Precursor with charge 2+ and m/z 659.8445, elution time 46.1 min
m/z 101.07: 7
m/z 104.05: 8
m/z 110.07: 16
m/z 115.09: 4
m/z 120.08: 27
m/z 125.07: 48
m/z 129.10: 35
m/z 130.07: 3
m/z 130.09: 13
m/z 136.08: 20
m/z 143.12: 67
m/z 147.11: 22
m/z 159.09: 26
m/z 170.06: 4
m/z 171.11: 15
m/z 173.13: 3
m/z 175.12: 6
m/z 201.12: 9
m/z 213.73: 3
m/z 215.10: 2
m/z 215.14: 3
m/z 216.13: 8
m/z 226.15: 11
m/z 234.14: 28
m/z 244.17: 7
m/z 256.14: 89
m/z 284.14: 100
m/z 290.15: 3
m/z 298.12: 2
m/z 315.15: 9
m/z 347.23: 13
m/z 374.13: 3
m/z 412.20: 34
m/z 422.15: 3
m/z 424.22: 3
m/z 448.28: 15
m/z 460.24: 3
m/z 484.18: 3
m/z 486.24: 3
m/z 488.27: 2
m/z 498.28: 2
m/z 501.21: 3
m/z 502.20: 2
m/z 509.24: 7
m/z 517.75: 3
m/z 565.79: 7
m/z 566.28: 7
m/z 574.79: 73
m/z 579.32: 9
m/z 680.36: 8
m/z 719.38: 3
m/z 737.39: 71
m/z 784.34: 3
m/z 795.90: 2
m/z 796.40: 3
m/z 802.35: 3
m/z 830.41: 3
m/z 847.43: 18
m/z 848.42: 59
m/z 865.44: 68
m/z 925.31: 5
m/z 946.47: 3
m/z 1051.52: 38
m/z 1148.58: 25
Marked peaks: y1+ 147.11 | y2+ 234.14 | y3+ 347.23 | y4+ 448.28 | y5+ 579.32 | y6+ 680.36 | y7+ 737.39 | y8+ 865.44 | y9+ 1051.52 | y10+ 1148.58 | y10++ 574.79 | b2+ 171.11 | y1-H2O+ 129.10 | y1-NH3+ 130.09 | y2-H2O+ 216.13 | y7-H2O+ 719.38 | y8-H2O+ 847.43 | y8-NH3+ 848.42 | y8-H2O++ 424.22 | y9-NH3++ 517.75 | y10-H2O++ 565.79 | y10-NH3++ 566.28 | a2+ 143.12 | LS-CO internal 173.13 | LS internal 201.12 | TL internal 215.14 | PW-CO internal 256.14 | PW internal 284.14 | WQ internal 315.15 | PWQ internal 412.20 | imm(Q) 101.07 | imm(M) 104.05 | imm(W) 159.09
Likeliest peptide: AVPWQGTMTLSK
Probability: 99%
Alternative assignments: none in contention
Monoisotopic mass: 1317.6751 Da; Precursor mass error: -0.5 ppm; Bonds covered: 10 of 11; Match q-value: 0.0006; Precursor neutral mass: 1317.674 Da; Order not shown by the fragments: A1-V2

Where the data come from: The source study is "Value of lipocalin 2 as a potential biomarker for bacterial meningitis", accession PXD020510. Sample source (organism): Homo sapiens. Recorded for this sample: material: cerebrospinal fluid. Peptides were generated by digestion with trypsin. Instrument | Q Exactive HF.